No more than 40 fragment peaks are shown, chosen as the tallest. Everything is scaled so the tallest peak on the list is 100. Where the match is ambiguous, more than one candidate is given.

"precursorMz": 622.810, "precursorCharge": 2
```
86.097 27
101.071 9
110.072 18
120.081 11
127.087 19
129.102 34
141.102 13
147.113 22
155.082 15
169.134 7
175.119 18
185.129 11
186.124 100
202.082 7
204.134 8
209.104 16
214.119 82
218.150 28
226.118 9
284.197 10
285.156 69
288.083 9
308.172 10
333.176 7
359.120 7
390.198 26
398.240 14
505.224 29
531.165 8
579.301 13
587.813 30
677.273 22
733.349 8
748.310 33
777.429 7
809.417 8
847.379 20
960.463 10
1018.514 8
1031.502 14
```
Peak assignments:
a2: 186.124
b2: 214.119
b3: 285.156
y1-H2O: 129.102
y8: 748.310
y5: 505.224
y2: 218.150
L/I immonium: 86.097
y4: 390.198
y7: 677.273
y1: 147.113
y9: 847.379
y11: 1031.502
b4: 398.240
internal AL: 185.129
internal VAL: 284.197
y10: 960.463
internal GDN(deam): 288.083
internal AGDN(deam): 359.120
y3: 333.176
Candidates, best first:
  NVALVAGDN(deam)GDAK [0.99]
PTMs: deamidation on N9; Molecular formula: C51H85N15O21; Calculated monoisotopic mass: 1243.6044 Da; Bond coverage: 10 of 12; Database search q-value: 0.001; Order not fixed by the main ion series: N1-V2, G7-D8

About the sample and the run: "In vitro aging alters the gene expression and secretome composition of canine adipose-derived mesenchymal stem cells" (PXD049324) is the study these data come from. In terms of species, the sample is from Canis lupus familiaris. Recorded for this sample: strain: adipose-derived mesenchymal stem cells; material: secretome (conditioned culture medium); health: healthy donor; medium: serum-free DMEM low glucose, 48 h; extract: TCA/deoxycholate protein precipitation, trypsin digest. Cleaved with trypsin. Instrument: Q Exactive Plus.